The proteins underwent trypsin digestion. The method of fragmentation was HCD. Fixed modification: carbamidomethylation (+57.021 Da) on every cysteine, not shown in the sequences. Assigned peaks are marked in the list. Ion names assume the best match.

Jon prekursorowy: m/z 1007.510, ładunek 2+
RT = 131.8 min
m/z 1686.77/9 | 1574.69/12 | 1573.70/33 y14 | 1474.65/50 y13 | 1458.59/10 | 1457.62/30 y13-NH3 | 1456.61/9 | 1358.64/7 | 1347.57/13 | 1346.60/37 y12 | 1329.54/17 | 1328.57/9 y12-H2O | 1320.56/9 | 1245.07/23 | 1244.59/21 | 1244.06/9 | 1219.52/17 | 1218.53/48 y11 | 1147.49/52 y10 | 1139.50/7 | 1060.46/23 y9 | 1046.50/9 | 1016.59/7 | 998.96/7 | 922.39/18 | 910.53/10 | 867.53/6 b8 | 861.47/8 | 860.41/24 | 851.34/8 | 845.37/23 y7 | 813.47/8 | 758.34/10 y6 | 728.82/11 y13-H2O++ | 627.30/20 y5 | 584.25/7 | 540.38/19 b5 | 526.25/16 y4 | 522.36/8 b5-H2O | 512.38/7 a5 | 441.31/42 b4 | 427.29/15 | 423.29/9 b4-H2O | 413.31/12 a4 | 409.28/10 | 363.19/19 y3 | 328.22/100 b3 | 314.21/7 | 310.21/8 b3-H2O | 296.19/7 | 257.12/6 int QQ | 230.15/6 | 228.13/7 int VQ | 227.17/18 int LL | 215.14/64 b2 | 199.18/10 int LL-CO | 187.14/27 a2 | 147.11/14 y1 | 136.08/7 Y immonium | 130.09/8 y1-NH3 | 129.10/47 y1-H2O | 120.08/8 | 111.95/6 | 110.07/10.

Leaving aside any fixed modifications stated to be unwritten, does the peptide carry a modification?
None.

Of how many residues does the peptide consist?
The peptide is 18 residues long.

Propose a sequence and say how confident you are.
TLLLVQQASSQSMTYSEK (near certain)